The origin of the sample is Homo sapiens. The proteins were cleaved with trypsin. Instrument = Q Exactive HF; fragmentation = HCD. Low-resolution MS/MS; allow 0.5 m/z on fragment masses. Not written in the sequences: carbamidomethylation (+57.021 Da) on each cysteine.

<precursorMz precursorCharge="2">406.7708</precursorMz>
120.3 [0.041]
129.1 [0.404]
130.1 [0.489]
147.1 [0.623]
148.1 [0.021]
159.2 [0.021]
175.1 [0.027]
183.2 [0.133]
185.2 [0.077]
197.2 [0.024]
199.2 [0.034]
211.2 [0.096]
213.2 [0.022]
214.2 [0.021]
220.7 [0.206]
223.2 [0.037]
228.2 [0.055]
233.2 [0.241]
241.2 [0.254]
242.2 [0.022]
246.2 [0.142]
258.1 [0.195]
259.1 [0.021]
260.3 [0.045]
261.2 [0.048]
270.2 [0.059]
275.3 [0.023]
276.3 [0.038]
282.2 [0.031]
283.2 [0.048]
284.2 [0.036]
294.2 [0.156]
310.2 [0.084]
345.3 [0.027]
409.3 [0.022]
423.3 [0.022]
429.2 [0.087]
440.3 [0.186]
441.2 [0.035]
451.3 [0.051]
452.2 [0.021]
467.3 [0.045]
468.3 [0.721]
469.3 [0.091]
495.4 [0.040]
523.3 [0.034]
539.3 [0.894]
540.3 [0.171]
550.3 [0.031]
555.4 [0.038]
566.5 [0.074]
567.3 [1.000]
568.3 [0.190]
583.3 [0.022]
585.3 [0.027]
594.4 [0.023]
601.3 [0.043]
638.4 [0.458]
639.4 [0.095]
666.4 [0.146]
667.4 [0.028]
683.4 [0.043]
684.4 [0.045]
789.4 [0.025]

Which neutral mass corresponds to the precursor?
811.527 Da. Working: subtract the proton mass 1.00728 from the m/z, then multiply by 2.

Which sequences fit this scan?
TRPLVVK
Confidence: high
Runners-up: -

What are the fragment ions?
147.1 = y1 +K | 246.2 = y2 +V | 345.3 = y3 +V | 555.4 = y5 +PL | 258.1 = b2 +TR | 468.3 = b4 +PL | 567.3 = b5 +V | 666.4 = b6 +V | 129.1 = y1-H2O | 130.1 = y1-NH3 | 228.2 = y2-H2O | 241.2 = b2-NH3 | 451.3 = b4-NH3 | 550.3 = b5-NH3 | 440.3 = a4 or y4-H2O | 452.2 = b4-NH3 isotope | 469.3 = b4 isotope | 568.3 = b5 isotope | 667.4 = b6 isotope